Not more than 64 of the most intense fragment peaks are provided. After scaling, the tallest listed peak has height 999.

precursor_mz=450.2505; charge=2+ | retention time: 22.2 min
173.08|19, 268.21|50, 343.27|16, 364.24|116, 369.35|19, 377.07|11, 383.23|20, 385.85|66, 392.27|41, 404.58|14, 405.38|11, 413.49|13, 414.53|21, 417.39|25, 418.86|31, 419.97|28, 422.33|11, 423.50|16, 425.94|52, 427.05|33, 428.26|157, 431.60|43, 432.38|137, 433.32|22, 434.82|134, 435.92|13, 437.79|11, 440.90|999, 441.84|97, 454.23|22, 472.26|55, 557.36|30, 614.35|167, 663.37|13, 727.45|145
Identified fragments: 440.90 is parent-H2O²⁺; 614.35 is y(6); 428.26 is y(4); 727.45 is y(7); 364.24 is y(7)²⁺; 472.26 is b(5); 268.21 is b(3)-H2O; 557.36 is y(5); 454.23 is b(5)-H2O
Interpretation: ATLGEPGVR (near certain)
Elemental formula: C38H66N12O13; Monoisotopic mass: 898.4872 Da; Error: -0.9 ppm; Intensity explained: 66%; Bonds covered: 4 of 8; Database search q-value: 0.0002; Neutral mass: 898.486 Da; Order taken from the database: A1-T2, P6-R9

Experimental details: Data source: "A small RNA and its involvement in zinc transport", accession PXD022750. This sample is of Haloferax volcanii origin. Experimental condition: strain: H66; genotype: wild type; material: cells; extract: cytosolic fraction; medium: Hv-Ca medium with uracil; time: exponential phase (OD650 0.6-0.74). Digested with trypsin. Tandem mass spectra were obtained on LTQ Orbitrap Velos by means of CID fragmentation. Fragment masses are of low resolution, good to about 0.5 m/z.